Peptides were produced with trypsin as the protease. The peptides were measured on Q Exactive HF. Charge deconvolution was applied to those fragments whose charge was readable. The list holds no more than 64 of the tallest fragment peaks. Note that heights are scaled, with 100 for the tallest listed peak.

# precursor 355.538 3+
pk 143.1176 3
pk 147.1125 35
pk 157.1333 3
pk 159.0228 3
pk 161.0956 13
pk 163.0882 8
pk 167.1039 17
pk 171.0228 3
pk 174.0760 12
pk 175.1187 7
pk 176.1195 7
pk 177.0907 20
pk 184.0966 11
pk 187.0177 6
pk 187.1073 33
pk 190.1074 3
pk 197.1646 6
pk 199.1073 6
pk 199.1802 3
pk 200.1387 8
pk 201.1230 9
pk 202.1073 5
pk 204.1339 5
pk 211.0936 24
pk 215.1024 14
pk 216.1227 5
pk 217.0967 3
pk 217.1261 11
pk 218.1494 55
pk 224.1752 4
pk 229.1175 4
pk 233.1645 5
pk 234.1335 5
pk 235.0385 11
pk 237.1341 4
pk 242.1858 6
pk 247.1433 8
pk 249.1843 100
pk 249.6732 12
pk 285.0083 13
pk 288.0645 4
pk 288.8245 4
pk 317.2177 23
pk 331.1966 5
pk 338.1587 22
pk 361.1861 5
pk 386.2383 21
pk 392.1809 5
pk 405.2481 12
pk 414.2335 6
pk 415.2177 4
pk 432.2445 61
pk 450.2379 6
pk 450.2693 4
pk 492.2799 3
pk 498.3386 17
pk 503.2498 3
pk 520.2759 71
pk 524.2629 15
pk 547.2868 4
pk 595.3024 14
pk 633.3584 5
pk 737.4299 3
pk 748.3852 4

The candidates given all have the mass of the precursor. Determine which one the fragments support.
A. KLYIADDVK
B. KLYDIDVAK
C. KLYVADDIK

The peptide is KLYDIDVAK (B). A count of matched b and y ions gives 3 for A, 9 for B and 3 for C.

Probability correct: 0.99
Peak assignments: y1 (147.11), y2 (218.15), y3 (317.22), y4 (432.24), b2 (242.19), b3 (405.25), b4 (520.28), b5 (633.36), b6 (748.39), y2-H2O (200.14), y2-NH3 (201.12), y4-H2O (414.23), y4-NH3 (415.22), b2-H2O (224.18), b4-NH3 (503.25), a4 (492.28), internal-LYD (392.18)